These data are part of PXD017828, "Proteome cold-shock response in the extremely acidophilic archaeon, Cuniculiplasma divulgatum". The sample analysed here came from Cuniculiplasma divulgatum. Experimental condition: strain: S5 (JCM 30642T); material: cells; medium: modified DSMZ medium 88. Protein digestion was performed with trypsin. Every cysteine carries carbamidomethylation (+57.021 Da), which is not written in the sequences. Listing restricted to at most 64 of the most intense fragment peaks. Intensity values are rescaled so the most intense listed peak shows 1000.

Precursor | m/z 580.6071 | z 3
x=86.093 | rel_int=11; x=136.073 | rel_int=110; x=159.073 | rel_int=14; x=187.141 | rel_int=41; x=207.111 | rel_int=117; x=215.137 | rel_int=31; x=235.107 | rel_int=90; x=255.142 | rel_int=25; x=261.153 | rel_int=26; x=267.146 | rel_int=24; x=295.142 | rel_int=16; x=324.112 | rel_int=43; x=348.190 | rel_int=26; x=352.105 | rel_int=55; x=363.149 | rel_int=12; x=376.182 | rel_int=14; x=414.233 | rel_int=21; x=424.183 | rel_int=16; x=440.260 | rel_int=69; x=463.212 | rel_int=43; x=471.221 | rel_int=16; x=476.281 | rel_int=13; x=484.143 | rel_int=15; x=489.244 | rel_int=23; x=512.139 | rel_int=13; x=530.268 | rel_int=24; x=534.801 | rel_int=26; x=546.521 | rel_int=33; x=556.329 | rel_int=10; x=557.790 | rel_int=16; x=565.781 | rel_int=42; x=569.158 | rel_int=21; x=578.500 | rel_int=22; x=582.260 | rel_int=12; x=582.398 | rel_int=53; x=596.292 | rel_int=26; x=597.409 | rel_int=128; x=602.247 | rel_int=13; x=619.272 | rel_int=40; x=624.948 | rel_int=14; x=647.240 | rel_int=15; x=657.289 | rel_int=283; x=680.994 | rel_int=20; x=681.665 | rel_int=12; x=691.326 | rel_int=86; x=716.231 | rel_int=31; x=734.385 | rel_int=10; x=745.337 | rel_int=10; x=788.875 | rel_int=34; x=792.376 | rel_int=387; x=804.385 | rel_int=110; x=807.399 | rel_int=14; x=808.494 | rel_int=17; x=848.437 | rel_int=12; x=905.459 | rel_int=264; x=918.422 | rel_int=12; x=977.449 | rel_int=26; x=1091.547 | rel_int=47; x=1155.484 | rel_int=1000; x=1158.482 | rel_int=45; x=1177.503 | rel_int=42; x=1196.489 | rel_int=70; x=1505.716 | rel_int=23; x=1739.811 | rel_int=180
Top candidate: YAQQHVEEAATYAMK, 60%
Neutral mass: 1738.799 Da
What each peak is: y(13) at 1505.716; y(14) 2+ at 788.875; b(2) at 235.107; a(2) at 207.111; precursor at 1739.811; Y immonium at 136.073